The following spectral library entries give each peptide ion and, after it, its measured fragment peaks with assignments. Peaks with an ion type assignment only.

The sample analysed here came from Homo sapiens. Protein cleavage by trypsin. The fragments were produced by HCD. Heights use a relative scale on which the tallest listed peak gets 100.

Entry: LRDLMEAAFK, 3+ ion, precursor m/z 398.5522
120.082 33 imm. F
129.103 22 y1-H2O
130.087 14 y1-NH3
143.083 2 AA internal
147.113 32 y1
173.093 4 EA-CO internal
183.078 3 EA-H2O internal
193.114 5 b3++
201.088 6 EA internal
218.633 2 y4++
253.166 8 b2-NH3
254.115 4 EAA-H2O internal
261.092 3 ME internal
270.194 4 b2
272.125 12 EAA internal
276.172 8 y2-H2O
294.183 47 y2
332.128 2 MEA internal
357.226 3 a3
365.220 26 y3
368.192 4 b3-NH3
385.221 70 b3
436.257 45 y4
470.311 27 a4
481.280 3 b4-NH3
498.306 100 b4
547.290 24 y5-H2O
565.300 43 y5
601.352 18 a5
629.347 43 b5
696.342 5 y6
730.395 5 a6
758.390 15 b6
Conf.: 99%

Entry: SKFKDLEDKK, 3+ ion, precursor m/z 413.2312
120.081 5 imm. F
129.102 100 y1-H2O
130.086 8 y1-NH3
147.113 11 y1
198.123 2 b2-H2O
199.108 3 b2-NH3
216.134 6 b2
257.197 3 y2-H2O
258.181 2 y2-NH3
275.208 18 y2
303.666 3 b5++
345.191 2 b3-H2O
355.163 2 EDK-H2O internal
358.162 2 DLE internal
363.202 3 b3
373.172 2 EDK internal
390.235 7 y3
391.198 5 FKD internal
429.239 2 y7-H2O++
438.244 4 y7++
473.187 2 DLED internal
501.266 4 y4-H2O
502.776 3 y8-H2O++
504.282 2 FKDL internal
511.779 8 y8++
519.277 8 y4
588.313 4 b5-H2O
606.326 2 b5
632.362 5 y5
729.379 4 y6-H2O
747.389 16 y6
875.483 4 y7
Conf.: 99%

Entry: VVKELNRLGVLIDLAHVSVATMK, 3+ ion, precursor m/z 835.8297
110.072 51 imm. H
129.103 88 y1-H2O
147.113 48 y1
171.150 59 a2
199.181 59 LI-CO internal
227.176 29 LI internal
278.154 43 y2
379.202 36 y3
436.734 49 y8++
472.256 34 y9++
528.800 34 y10++
554.846 39 b10++
611.390 58 b11++
636.343 89 y6
667.933 31 b12++
725.448 93 b13++
735.411 64 y7
769.786 68 y21+++
817.507 33 b15++
830.160 48 p-NH3+++
872.465 100 y8
886.041 48 b16++
935.570 38 b17++
943.508 76 y9
1056.598 48 y10
1064.140 26 b20++
1090.132 54 y20++
1105.662 29 b21-H2O++
1106.165 47 b21-H2O++ isotope
1154.175 49 y21++
1171.628 61 y11
1634.010 26 b15
Conf.: 99%